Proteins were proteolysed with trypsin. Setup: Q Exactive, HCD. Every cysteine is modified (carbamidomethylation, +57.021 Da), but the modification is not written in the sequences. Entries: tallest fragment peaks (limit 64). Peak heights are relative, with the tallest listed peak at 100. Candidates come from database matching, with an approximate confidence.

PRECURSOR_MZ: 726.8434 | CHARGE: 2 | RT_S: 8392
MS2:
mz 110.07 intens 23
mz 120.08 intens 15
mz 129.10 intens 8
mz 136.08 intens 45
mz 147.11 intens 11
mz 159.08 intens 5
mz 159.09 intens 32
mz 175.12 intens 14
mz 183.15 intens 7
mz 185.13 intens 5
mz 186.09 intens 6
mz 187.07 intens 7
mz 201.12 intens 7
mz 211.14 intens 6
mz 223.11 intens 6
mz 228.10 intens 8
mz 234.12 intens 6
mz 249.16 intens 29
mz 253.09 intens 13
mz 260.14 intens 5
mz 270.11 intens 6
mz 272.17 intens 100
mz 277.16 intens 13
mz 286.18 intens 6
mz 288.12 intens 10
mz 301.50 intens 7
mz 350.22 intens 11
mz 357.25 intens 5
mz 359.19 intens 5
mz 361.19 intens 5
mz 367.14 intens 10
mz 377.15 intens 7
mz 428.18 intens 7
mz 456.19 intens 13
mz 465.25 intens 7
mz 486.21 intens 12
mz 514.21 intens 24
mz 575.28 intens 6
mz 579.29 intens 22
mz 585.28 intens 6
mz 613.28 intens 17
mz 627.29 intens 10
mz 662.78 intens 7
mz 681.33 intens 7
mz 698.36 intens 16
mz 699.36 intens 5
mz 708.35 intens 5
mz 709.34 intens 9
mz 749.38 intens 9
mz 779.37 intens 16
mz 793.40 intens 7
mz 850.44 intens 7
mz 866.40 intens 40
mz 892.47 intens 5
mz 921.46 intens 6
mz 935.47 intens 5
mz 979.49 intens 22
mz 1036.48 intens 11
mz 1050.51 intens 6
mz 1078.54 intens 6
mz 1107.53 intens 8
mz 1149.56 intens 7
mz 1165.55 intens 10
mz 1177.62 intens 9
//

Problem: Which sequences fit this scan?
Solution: DATWLSGFTSDPR
Reliability: confident

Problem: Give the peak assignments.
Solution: 175.12 is y1, 272.17 is y2, 575.28 is y5, 779.37 is y7, 866.40 is y8, 979.49 is y9, 187.07 is b2, 288.12 is b3, 270.11 is b3-H2O, 456.19 is b4-H2O, 159.08 is a2, 120.08 is immonium F, 159.09 is immonium W